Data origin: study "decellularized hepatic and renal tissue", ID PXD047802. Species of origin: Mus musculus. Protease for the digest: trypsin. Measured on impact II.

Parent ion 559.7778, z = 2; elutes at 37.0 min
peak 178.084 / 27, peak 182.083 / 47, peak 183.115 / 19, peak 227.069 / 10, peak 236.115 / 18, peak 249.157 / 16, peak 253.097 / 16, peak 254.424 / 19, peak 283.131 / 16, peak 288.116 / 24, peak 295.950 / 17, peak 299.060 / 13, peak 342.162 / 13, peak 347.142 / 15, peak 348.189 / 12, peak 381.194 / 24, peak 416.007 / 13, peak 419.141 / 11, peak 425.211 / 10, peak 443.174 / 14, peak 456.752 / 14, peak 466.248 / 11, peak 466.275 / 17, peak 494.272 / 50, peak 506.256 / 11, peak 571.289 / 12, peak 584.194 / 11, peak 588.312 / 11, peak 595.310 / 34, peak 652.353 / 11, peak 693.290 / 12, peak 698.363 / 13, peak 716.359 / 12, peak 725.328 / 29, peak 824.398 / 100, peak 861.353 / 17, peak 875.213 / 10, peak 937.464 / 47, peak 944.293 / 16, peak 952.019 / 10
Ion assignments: y(1) 182.08 | b(4) 381.19 | b(5) 494.27 | b(6) 595.31 | b(7) 652.35 | b(9) 824.40 | b(10) 937.46
Peptide call: VGSHITGGDIY (98%)
Formula: C49H75N13O17
Precursor mass error: +0.6 ppm
Share of listed intensity explained: 39%
Bonds covered: 6 of 10
Taxon: Mus musculus
Measured neutral mass: 1117.541 Da
Residues whose order the peaks leave open: V1-H4, G8-D9